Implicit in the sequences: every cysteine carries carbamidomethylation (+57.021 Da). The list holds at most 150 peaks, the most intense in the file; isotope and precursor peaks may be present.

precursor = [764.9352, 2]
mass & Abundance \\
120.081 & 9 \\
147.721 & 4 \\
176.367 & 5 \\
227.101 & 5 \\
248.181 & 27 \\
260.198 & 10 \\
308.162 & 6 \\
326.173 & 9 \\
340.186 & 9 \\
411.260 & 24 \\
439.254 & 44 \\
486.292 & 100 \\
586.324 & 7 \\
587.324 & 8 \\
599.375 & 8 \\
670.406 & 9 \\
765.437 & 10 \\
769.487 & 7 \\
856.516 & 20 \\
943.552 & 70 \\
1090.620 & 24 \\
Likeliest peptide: [Gln->pyro-Glu]-QTLLFSSVALPEIK
Confidence: 60%
Alternative assignments: [Gln->pyro-Glu]-QTLIFSSVALPEIK (40%)
Measured neutral mass: 1527.856 Da
Annotation under the best match: imm. F at 120.08, y2 at 260.20, b3-H2O at 308.16, b3 at 326.17, internal LPE at 340.19, a4 at 411.26, b4 at 439.25, y4 at 486.29, b5 at 586.32, y5 at 599.38, y6 at 670.41, y7 at 769.49, y8 at 856.52, y9 at 943.55, y10 at 1090.62

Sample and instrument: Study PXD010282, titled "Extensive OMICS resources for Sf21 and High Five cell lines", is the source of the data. Species in the dataset: Spodoptera frugiperda and Trichoplusia ni. Sample details: strain: High Five; material: cells; extract: tryptic peptides, high pH reversed-phase prefractionated; method: MaxQuant Andromeda peak list, HCD FTMS. The peptides come from proteins digested with trypsin. Fragment peaks have been charge-reduced to 1+ wherever their charge could be determined.